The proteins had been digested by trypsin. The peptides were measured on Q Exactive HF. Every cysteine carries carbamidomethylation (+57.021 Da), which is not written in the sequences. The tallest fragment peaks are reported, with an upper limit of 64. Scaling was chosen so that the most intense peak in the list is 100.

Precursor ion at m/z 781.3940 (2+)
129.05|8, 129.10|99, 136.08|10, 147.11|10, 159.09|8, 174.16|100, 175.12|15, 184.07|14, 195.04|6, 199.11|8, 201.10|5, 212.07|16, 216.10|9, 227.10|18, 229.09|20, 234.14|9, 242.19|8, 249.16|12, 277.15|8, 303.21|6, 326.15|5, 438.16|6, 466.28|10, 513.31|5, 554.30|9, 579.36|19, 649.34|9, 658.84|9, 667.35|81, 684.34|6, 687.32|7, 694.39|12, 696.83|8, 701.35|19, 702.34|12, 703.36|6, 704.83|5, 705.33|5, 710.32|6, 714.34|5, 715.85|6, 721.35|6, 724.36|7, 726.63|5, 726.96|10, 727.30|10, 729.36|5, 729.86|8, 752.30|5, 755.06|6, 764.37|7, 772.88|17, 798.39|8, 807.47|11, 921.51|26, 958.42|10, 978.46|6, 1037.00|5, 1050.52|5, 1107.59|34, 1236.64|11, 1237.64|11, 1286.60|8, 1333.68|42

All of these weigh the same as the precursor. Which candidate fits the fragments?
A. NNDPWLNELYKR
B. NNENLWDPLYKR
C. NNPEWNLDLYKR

Chosen: C (NNPEWNLDLYKR). Matches (b and y ions) = 8 for A, 8 for B and 15 for C.

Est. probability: 99%
Fragment ions: Imm-Y 136.08; Imm-W 159.09; y1 175.12; int PE-CO 199.11; a2 201.10; b2-NH3 212.07; int PE 227.10; b2 229.09; int LY-CO 249.16; int LY 277.15; y2 303.21; b3 326.15; b4-NH3 438.16; y3 466.28; y8++ 554.30; y4 579.36; y10-NH3++ 658.84; y10++ 667.35; y5 694.39; y11-NH3++ 715.85; y11++ 724.36; prec-NH3++ 772.88; y6 807.47; y7 921.51; y8 1107.59; y9 1236.64; y9 M+1 1237.64; y10 1333.68